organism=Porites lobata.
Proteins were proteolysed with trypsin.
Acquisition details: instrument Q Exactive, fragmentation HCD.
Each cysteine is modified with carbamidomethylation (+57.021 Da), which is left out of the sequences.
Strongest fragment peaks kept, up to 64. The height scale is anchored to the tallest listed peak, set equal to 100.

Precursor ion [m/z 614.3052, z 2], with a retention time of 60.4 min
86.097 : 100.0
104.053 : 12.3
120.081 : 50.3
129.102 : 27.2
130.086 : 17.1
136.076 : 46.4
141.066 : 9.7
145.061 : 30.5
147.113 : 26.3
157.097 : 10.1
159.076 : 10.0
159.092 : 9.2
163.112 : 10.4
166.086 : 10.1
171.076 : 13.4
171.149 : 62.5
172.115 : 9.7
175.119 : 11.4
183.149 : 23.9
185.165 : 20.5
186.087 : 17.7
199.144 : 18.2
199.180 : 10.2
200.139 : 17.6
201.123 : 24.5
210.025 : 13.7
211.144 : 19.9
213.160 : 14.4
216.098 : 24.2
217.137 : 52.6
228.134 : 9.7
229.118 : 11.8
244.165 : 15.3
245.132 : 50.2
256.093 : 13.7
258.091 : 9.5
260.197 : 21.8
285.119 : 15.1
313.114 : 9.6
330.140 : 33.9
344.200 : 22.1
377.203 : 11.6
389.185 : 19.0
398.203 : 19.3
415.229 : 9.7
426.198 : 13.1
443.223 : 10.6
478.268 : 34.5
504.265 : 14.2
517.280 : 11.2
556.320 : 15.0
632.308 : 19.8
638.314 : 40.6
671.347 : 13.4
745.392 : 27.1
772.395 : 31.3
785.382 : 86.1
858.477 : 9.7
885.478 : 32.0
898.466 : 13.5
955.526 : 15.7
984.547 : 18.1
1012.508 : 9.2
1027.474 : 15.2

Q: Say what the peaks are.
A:
- L/I immonium, 86.10
- y7, 785.38
- F immonium, 120.08
- y6, 638.31
- b4, 330.14
- b2, 145.06
- y1-H2O, 129.10
- y1, 147.11
- b3, 216.10
- y1-NH3, 130.09
- y8, 898.47
- b5-NH3, 426.20
- y3, 377.20
- b5, 443.22
- a5, 415.23
- b4-NH3, 313.11
- y9, 1012.51

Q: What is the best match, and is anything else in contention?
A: SGANIFGGFTEK
Match confidence: 0.99
Runners-up: none
Probable co-eluting peptide: ASDPLLDLCPK (2+), giving b2 159.08, y2 244.17, y4 517.28, y5 632.31, y6 745.39, y7 858.48, y8 955.53